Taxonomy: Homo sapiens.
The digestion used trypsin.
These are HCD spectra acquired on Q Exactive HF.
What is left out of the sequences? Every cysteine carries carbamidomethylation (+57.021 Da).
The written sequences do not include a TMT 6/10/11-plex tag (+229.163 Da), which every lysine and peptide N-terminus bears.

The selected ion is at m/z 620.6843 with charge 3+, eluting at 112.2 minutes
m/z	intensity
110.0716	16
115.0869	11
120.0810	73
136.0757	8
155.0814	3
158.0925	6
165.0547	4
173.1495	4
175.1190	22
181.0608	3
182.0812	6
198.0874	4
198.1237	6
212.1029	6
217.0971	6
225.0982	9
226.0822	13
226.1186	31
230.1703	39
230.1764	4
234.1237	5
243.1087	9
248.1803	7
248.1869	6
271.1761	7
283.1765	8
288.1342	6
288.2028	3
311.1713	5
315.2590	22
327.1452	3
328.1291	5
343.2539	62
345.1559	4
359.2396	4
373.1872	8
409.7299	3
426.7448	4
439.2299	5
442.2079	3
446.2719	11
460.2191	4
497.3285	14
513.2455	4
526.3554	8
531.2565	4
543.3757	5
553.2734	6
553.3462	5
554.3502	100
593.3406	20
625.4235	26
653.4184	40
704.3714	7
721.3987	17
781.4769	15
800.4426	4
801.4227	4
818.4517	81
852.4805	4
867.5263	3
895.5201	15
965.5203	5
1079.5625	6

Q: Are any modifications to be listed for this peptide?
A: None to report.

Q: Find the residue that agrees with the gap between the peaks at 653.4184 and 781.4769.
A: The distance between the peaks is 128.0585, which fits the residue mass of glutamine (Q), 128.0586.

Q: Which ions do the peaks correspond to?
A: 175.12 = y1 +R; 288.20 = y2 +L; 359.24 = y3 +A; 446.27 = y4 +S; 593.34 = y5 +F; 721.40 = y6 +Q; 818.45 = y7 +P; 409.73 = y7^2+; 965.52 = y8 +F; 1079.56 = y9 +N; 343.25 = b1 +L; 497.33 = b3 +PG; 554.35 = b4 +G; 653.42 = b5 +V; 781.48 = b6 +Q; 895.52 = b7 +N; 158.09 = y1-NH3; 271.18 = y2-NH3; 704.37 = y6-NH3; 800.44 = y7-H2O; 801.42 = y7-NH3; 315.26 = a1; 526.36 = a4; 625.42 = a5; 867.53 = a7; 155.08 = int(PG); 198.12 = int(PQ-CO); 212.10 = int(PGG); 226.12 = int(PQ); 243.11 = int(QN); 311.17 = int(PGGV); 373.19 = int(FPQ); 439.23 = int(PGGVQ); 460.22 = int(PQFS); 531.26 = int(PQFSA); 553.27 = int(PGGVQN); 120.08 = F immonium; 230.17 = cleaved tag

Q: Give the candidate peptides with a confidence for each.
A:
- LPGGVQNFPQFSALR | 99%

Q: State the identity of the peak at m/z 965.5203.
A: It is y8 at m/z 965.5203: the last 8 residues (FPQFSALR), charge 1+.

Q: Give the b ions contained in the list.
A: b1, b3, b4, b5, b6 and b7.